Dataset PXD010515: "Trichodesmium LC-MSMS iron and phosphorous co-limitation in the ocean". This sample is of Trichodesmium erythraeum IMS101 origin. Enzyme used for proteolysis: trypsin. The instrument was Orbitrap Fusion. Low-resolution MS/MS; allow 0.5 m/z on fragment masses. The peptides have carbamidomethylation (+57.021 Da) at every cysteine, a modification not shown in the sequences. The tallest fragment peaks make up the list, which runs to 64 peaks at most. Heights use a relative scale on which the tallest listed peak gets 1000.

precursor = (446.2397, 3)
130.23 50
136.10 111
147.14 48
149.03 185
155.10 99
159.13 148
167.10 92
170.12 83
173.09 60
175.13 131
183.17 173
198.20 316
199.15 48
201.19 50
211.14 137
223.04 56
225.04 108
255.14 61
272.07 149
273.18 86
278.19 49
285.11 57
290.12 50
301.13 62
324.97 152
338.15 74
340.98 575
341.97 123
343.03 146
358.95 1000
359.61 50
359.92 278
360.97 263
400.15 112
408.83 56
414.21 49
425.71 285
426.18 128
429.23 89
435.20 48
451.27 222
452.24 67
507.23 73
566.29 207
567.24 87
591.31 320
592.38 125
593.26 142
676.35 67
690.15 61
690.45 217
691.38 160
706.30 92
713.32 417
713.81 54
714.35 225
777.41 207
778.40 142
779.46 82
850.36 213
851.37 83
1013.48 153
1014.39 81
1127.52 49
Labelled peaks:
* 175.13 = y1
* 338.15 = y2
* 451.27 = y3
* 566.29 = y4
* 713.32 = y5
* 850.36 = y6
* 425.71 = y6^2+
* 1013.48 = y7
* 507.23 = y7^2+
* 211.14 = b2
* 183.17 = a2
* 136.10 = Imm-Y
* 452.24 = y3 iso1
* 567.24 = y4 iso1
* 851.37 = y6 iso1
* 1014.39 = y7 iso1
Leading candidate: IPLYHFDLYR
Probability: 0.99
Modifications: none
Molecular formula: C66H93N15O15
Explained intensity: 27%
Bond coverage: 8 of 9
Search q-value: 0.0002
Residues the ladder does not order: I1-P2